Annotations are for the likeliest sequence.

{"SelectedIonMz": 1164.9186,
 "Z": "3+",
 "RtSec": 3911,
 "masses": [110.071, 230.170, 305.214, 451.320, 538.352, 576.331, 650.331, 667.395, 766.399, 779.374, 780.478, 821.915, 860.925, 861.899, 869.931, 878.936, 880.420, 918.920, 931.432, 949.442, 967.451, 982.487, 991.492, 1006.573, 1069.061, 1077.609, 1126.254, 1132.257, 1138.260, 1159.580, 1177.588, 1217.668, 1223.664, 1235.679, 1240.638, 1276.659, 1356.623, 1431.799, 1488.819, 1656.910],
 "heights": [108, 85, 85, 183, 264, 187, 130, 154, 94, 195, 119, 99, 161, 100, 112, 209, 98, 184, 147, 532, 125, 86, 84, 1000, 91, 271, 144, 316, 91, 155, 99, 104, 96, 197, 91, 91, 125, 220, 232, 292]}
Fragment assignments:
- 110.071: immonium H
- 305.214: cleaved tag
- 451.320: y1
- 538.352: y2
- 650.331: b3
- 667.395: y3
- 779.374: b4
- 780.478: y4
- 861.899: b12²⁺
- 869.931: b13-H3PO4²⁺
- 880.420: b5
- 918.920: b13²⁺
- 949.442: b6-H3PO4
- 967.451: b14²⁺
- 982.487: b16-H3PO4²⁺
- 991.492: y25³⁺
- 1006.573: y6
- 1069.061: y18²⁺
- 1077.609: y7
- 1132.257: precursor-H3PO4³⁺
- 1159.580: b8-H3PO4
- 1217.668: y9-H2O
- 1223.664: y21²⁺
- 1235.679: y9
- 1356.623: b9
- 1431.799: y11
- 1488.819: y12
- 1656.910: y14
Sequences that fit: {"[TMTpro]-SEEETS[Phospho]PLVTHQNPAGPVASAPELESK[TMTpro]": 0.80, "[TMTpro]-SEEETSPLVT[Phospho]HQNPAGPVASAPELESK[TMTpro]": 0.20}
Same sequence; the site is what is uncertain.
Source protein: Neutral amino acid transporter A (SLC1A4, P43007) | Neutral mass: 3491.734 Da

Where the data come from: Sample from Homo sapiens. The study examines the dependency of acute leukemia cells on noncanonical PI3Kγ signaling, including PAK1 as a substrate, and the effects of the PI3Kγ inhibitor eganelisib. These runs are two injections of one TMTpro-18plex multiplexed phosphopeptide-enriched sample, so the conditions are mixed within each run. Proteolysis: trypsin. The mass spectrometer used was Orbitrap Fusion Lumos, with HCD as the fragmentation method.